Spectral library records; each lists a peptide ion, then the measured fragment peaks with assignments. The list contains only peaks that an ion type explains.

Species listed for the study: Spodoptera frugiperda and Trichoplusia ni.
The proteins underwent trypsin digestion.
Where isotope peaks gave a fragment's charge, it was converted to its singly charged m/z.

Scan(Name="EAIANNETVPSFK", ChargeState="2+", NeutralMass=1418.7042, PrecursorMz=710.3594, mass_to_charge=np.array([120.081, 129.102, 147.113, 173.092, 186.088, 201.087, 294.183, 296.161, 314.173, 381.214, 460.251, 478.267, 577.334, 678.385, 807.433, 921.472, 1035.514, 1106.552]), intensity=np.array([3, 4, 4, 6, 3, 31, 4, 6, 5, 4, 4, 100, 5, 8, 5, 10, 15, 35]), ion=["imm F", "y1-18", "y1", "a2", "AN internal", "b2", "y2", "b3-18", "b3", "y3", "y4-18", "y4", "y5", "y6", "y7", "y8", "y9", "y10"])
Assignment confidence: 99%

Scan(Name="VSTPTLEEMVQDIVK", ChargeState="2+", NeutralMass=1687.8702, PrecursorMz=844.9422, mass_to_charge=np.array([147.112, 169.097, 171.114, 199.108, 742.887, 832.466, 961.500, 1090.556, 1203.617, 1304.672, 1401.713]), intensity=np.array([22, 30, 35, 35, 33, 38, 88, 100, 40, 43, 37]), ion=["y1", "b2-18", "TP-28 internal", "TP internal", "y13-18^2", "y7", "y8", "y9", "y10", "y11", "y12"])
Assignment confidence: 99%

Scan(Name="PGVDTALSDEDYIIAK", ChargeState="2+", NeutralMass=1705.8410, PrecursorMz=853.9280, mass_to_charge=np.array([129.102, 136.075, 147.112, 155.081, 218.150, 254.150, 331.234, 369.177, 452.216, 541.261, 607.379, 856.393, 985.447, 1053.516, 1100.481, 1166.594]), intensity=np.array([17, 56, 10, 87, 52, 17, 17, 100, 16, 18, 14, 15, 16, 55, 58, 20]), ion=["y1-18", "imm Y", "y1", "b2", "y2", "b3", "y3", "b4", "b5-18", "b6", "y5", "b9", "b10", "y9", "b11", "y10"])
Assignment confidence: 99%

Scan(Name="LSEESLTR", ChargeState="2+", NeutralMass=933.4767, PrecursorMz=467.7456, mass_to_charge=np.array([173.129, 175.119, 183.113, 189.087, 199.071, 201.124, 217.082, 241.082, 259.092, 259.140, 276.167, 312.156, 328.114, 346.124, 389.252, 476.283, 587.312, 605.325, 716.355, 734.369, 803.391, 821.401]), intensity=np.array([17, 7, 5, 4, 2, 10, 5, 2, 1, 3, 7, 4, 2, 2, 5, 27, 4, 34, 7, 60, 13, 100]), ion=["a2", "y1", "b2-18", "SE-28 internal", "SE-18 internal", "b2", "SE internal", "EE-18 internal", "EE internal", "y2-17", "y2", "b3-18", "SEE-18 internal", "SEE internal", "y3", "y4", "y5-18", "y5", "y6-18", "y6", "y7-18", "y7"])
Assignment confidence: 99%

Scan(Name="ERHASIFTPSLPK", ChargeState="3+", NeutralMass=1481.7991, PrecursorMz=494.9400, mass_to_charge=np.array([120.081, 129.102, 130.086, 147.113, 201.123, 209.104, 226.155, 244.166, 282.139, 347.687, 423.210, 541.336, 563.270, 581.280, 642.383, 666.371, 694.365, 789.455]), intensity=np.array([41, 20, 14, 23, 6, 11, 12, 65, 18, 11, 12, 87, 29, 100, 22, 24, 57, 34]), ion=["imm F", "y1-18", "y1-17", "y1", "SI internal", "HA internal", "y2-18", "y2", "b5-18^2", "b6^2", "b3", "y5", "b5-18", "b5", "y6", "a6", "b6", "y7"])
Assignment confidence: 99%